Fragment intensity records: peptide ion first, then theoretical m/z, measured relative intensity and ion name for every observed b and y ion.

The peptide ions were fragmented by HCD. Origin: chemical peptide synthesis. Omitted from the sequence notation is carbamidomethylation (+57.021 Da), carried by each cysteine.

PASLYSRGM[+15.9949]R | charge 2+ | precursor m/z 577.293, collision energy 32
169.097(527) (b(2)),175.119(999) (y(1)),256.129(431) (b(3)),369.213(159) (b(4)),379.176(92) (y(3)),490.237(90) (b(9)++),493.248(129) (y(8)++),528.766(82) (y(9)++),
532.277(517) (b(5)),775.410(123) (b(7)),979.467(210) (b(9)),1056.526(68) (y(9))

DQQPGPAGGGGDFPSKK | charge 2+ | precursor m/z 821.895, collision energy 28
147.113(21) (y(1)),244.093(300) (b(2)),275.208(17) (y(2)),362.240(16) (y(3)),372.151(245) (b(3)),459.293(118) (y(4)),469.204(12) (b(4)),526.226(21) (b(5)),
559.285(59) (y(12)++),587.796(37) (y(13)++),606.361(125) (y(5)),636.323(999) (y(14)++),694.315(24) (b(7)),700.352(97) (y(15)++),721.388(9) (y(6)),751.337(13) (b(8)),
764.381(87) (y(16)++),778.409(10) (y(7)),808.358(10) (b(9)),835.431(27) (y(8)),865.380(4) (b(10)),892.452(48) (y(9)),949.474(123) (y(10)),1020.511(14) (y(11)),
1037.428(20) (b(12)),1117.564(108) (y(12)),1174.585(69) (y(13)),1184.497(31) (b(13)),1271.638(633) (y(14))

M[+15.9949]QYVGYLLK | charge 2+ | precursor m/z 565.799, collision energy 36
147.113(744) (y(1)),260.197(720) (y(2)),276.101(645) (b(2)),373.281(474) (y(3)),439.165(443) (b(3)),536.344(165) (y(4)),538.233(27) (b(4)),593.366(999) (y(5)),
595.254(118) (b(5)),692.434(753) (y(6)),758.318(58) (b(6)),855.497(680) (y(7)),983.556(64) (y(8))

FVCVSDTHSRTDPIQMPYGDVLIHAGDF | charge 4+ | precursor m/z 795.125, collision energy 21
166.086(95) (y(1)),247.144(101) (b(2)),281.113(39) (y(2)),386.703(55) (y(7)++),407.175(39) (b(3)),409.172(35) (y(4)),436.237(46) (y(8)++),522.261(54) (y(10)++),
546.231(123) (y(5)),581.942(484) (b(15)+++),625.622(130) (b(16)+++),652.320(939) (y(12)++),657.973(78) (b(17)+++),659.315(217) (y(6)),703.312(95) (b(12)++),712.328(51) (b(18)+++),
717.840(185) (y(13)++),769.677(157) (b(20)+++),772.399(357) (y(7)),790.383(482) (y(21)+++),802.700(49) (b(21)+++),808.380(235) (b(14)++),840.395(27) (b(22)+++),871.467(113) (y(8)),
872.410(925) (b(15)++),924.441(109) (y(25)+++),937.930(999) (b(16)++),947.455(36) (b(25)+++),966.462(45) (b(26)+++),977.785(92) (y(26)+++),986.494(116) (y(9)),1004.804(128) (b(27)+++),
1043.516(289) (y(10)),1067.988(70) (b(18)++),1096.499(50) (b(19)++),1154.012(174) (b(20)++),1203.546(101) (b(21)++),1206.579(119) (y(11)),1303.632(346) (y(12)),1434.672(29) (y(13))

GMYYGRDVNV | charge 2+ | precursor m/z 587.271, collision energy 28
118.086(87) (y(1)),189.069(190) (b(2)),232.129(167) (y(2)),331.198(8) (y(3)),352.133(246) (b(3)),411.709(23) (y(7)++),493.241(101) (y(8)++),528.732(8) (b(9)++),
602.326(29) (y(5)),659.347(724) (y(6)),728.318(27) (b(6)),822.410(999) (y(7)),843.345(153) (b(7)),942.414(280) (b(8)),985.474(733) (y(8)),1056.457(190) (b(9))

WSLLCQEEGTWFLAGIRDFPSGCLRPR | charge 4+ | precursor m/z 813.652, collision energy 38
175.119(192) (y(1)),272.172(280) (y(2)),274.119(810) (b(2)),379.708(40) (y(6)++),387.203(279) (b(3)),471.751(212) (y(8)++),500.287(95) (b(4)),545.285(999) (y(9)++),
572.310(106) (y(15)+++),621.333(105) (y(16)+++),680.849(52) (y(11)++),683.360(148) (y(17)+++),717.042(109) (y(18)+++),736.049(306) (y(19)+++),737.391(55) (y(12)++),758.409(79) (y(6)),
765.902(203) (y(13)++),779.064(245) (y(20)+++),801.420(282) (y(14)++),822.078(208) (y(21)+++),857.962(320) (y(15)++),864.764(94) (y(22)+++),918.108(177) (y(23)+++),931.496(490) (y(16)++),
942.494(106) (y(8)),993.497(69) (y(25)+++),1024.536(296) (y(17)++),1089.562(183) (y(9)),1103.571(318) (y(19)++),1232.613(183) (y(21)++)